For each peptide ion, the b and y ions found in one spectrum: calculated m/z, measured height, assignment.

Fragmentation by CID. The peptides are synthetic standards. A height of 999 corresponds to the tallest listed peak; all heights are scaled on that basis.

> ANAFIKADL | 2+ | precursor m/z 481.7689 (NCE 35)
186.087|406 b2
247.129|47 y2
257.124|359 b3
318.166|47 y3
323.190|31 b6(2+)
353.710|31 y6(2+)
358.708|31 b7(2+)
389.229|94 y7(2+)
404.193|219 b4
416.222|484 b8(2+)
446.261|500 y4
517.277|172 b5
559.345|999 y5
645.372|31 b6
706.413|765 y6
716.409|78 b7
777.451|687 y7
831.436|312 b8

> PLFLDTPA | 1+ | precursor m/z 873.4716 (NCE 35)
358.213|65 b3
471.297|87 b4
586.324|358 b5
663.335|65 y6
687.371|999 b6
784.424|54 b7

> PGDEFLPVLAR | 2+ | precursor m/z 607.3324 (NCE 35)
246.156|20 y2
270.108|220 b3
359.240|40 y3
399.151|180 b4
458.309|30 y4
472.782|30 y8(2+)
530.295|20 y9(2+)
546.219|160 b5
555.361|999 y5
558.806|20 y10(2+)
659.304|200 b6
668.445|360 y6
756.356|10 b7
815.514|300 y7
855.425|20 b8
944.556|70 y8
968.509|20 b9
1039.546|20 b10
1059.583|60 y9
1116.605|60 y10

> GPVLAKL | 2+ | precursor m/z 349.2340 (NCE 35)
132.102|170 y1
155.081|330 b2
254.150|410 b3
260.197|100 y2
272.197|110 y5(2+)
283.687|200 b6(2+)
320.723|130 y6(2+)
331.234|509 y3
367.234|230 b4
438.271|190 b5
444.318|999 y4
543.386|549 y5
566.366|310 b6

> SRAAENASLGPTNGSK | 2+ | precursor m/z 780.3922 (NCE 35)
291.166|67 y3
315.178|22 b3
386.215|44 b4
405.209|67 y4
430.727|22 y9(2+)
479.241|89 b10(2+)
506.257|67 y5
515.257|311 b5
523.267|44 y11(2+)
527.767|44 b11(2+)
578.291|22 b12(2+)
587.789|67 y12(2+)
603.310|422 y6
623.307|67 y13(2+)
629.300|222 b6
635.313|44 b13(2+)
658.826|111 y14(2+)
660.331|799 y7
663.823|133 b14(2+)
700.337|333 b7
707.339|67 b15(2+)
736.876|89 y15(2+)
773.415|244 y8
787.369|155 b8
860.447|266 y9
900.453|999 b9
931.484|133 y10
957.475|644 b10
1045.527|289 y11
1054.528|44 b11
1155.575|178 b12
1174.570|111 y12
1269.618|222 b13
1316.644|133 y14
1326.640|178 b14
1413.672|222 b15

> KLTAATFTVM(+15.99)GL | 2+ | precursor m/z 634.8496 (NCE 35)
189.123|40 y2
242.186|50 b2
336.159|599 y3
343.234|60 b3
414.271|110 b4
435.227|170 y4
467.274|70 b9(2+)
485.308|539 b5
536.275|470 y5
540.792|500 b10(2+)
569.302|380 b11(2+)
586.356|480 b6
683.343|440 y6
733.424|599 b7
784.391|480 y7
834.472|270 b8
855.428|150 y8
926.465|100 y9
933.540|999 b9
1027.513|80 y10
1080.576|360 b10
1137.597|40 b11

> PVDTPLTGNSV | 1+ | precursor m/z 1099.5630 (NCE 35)
312.155|20 b3
413.203|70 b4
477.230|70 y5
510.256|40 b5
590.314|10 y6
623.340|210 b6
687.367|999 y7
724.388|130 b7
781.409|90 b8
788.415|220 y8
895.452|270 b9
903.442|30 y9
982.484|250 b10

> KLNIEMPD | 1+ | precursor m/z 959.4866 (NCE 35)
356.229|10 b3
469.313|60 b4
598.356|180 b5
729.396|999 b6
826.449|90 b7